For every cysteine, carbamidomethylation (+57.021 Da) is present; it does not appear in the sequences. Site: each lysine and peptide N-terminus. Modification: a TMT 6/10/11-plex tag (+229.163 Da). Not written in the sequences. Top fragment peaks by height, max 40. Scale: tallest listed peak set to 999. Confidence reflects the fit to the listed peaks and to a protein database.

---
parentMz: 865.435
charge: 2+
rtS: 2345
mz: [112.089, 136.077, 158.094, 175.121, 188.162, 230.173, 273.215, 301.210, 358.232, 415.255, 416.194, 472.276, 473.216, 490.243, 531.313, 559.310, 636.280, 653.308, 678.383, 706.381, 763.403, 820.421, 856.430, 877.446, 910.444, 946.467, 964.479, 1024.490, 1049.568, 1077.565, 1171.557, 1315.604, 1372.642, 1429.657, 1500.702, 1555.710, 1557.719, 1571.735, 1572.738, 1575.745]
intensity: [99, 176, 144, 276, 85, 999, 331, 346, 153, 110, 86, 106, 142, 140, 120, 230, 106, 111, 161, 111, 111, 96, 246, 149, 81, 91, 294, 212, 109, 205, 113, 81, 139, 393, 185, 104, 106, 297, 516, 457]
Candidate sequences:
1. AGGGSFGGGSLYGGGGSR [99%]
Monoisotopic mass: 1728.8383 Da
Neutral mass: 1728.855 Da
Peak identities:
imm R-NH3 112.089
imm Y 136.077
y1-NH3 158.094
y1 175.121
intact tag 230.173
a1 273.215
b1 301.210
b2 358.232
b3 415.255
y5-NH3 416.194
b4 472.276
y6-NH3 473.216
y6 490.243
a5 531.313
b5 559.310
y7-NH3 636.280
y7 653.308
a6 678.383
b6 706.381
b7 763.403
b8 820.421
precursor-H2O++ 856.430
b9 877.446
y10 910.444
b10-H2O 946.467
b10 964.479
y12 1024.490
a11 1049.568
b11 1077.565
y13 1171.557
y15 1315.604
y16 1372.642
y17 1429.657

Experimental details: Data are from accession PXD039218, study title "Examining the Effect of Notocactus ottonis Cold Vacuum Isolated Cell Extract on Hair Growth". Sample conditions: organism: Mus musculus; material: skin; treatment: vehicle (propylene glycol, ethanol, water); time: 1 week; fraction: 4. Digest: trypsin. Instrument = Q Exactive; fragmentation = HCD.